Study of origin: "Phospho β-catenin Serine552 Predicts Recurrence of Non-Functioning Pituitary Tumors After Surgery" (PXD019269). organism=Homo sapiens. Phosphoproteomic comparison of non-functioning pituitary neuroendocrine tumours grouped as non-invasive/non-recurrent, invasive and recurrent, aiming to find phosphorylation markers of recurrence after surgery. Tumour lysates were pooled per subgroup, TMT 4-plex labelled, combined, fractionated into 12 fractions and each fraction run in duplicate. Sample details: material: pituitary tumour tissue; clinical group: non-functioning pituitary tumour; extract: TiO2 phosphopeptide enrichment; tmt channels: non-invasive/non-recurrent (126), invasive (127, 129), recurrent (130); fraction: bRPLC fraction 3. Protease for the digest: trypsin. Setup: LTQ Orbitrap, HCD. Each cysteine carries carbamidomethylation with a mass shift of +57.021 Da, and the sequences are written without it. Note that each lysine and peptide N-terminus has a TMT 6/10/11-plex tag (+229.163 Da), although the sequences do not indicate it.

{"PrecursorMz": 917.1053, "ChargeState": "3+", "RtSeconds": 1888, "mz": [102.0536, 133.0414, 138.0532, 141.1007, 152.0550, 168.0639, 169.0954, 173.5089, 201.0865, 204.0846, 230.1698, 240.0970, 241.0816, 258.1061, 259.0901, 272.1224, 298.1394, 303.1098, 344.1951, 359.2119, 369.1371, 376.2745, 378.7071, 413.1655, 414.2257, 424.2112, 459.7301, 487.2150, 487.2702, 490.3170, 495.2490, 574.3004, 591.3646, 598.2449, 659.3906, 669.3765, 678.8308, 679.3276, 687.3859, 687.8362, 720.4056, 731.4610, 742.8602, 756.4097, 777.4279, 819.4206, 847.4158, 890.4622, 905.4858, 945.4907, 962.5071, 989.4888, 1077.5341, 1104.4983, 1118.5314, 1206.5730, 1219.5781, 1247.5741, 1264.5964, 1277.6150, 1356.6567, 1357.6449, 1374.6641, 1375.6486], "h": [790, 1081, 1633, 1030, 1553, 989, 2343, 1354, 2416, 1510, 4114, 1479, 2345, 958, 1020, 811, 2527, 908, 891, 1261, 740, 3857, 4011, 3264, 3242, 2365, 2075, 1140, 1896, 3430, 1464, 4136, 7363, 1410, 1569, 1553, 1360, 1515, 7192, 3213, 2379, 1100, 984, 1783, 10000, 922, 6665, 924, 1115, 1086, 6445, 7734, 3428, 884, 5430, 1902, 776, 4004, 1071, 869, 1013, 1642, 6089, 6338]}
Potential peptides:
#1 EQSICAAEEQPAEDGQGETNK - 0.99
Chemical formula: C106[13C]8H183N29[15N]2O45S
Theoretical neutral mass: 2748.2914 Da
Intensity explained: 77%
Bonds covered: 19 of 20
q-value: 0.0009
Observed mass: 2748.294 Da
Fragment annotation: 376.2745 is y1 +K | 490.3170 is y2 +N | 591.3646 is y3 +T | 720.4056 is y4 +E | 777.4279 is y5 +G | 905.4858 is y6 +Q | 962.5071 is y7 +G | 1077.5341 is y8 +D | 1206.5730 is y9 +E | 1277.6150 is y10 +A | 1374.6641 is y11 +P | 687.8362 is y11++ | 359.2119 is b1 +E | 487.2702 is b2 +Q | 574.3004 is b3 +S | 687.3859 is b4 +I | 847.4158 is b5 +C | 989.4888 is b7 +AA | 1118.5314 is b8 +E | 1247.5741 is b9 +E | 1356.6567 is y11-H2O | 678.8308 is y11-H2O++ | 679.3276 is y11-NH3++ | 742.8602 is y12-H2O++ | 669.3765 is b4-H2O | 659.3906 is a4 | 819.4206 is a5 | 1219.5781 is a9 | 141.1007 is int PA-CO | 169.0954 is int PA | 201.0865 is int AE | 240.0970 is int EQ-H2O | 241.0816 is int EE-H2O | 258.1061 is int EQ | 259.0901 is int EE | 272.1224 is int AAE | 298.1394 is int PAE | 303.1098 is int CAA | 413.1655 is int PAED | 598.2449 is int PAEDGQ | 102.0536 is imm(E) | 133.0414 is imm(C(cam)) | 230.1698 is whole tag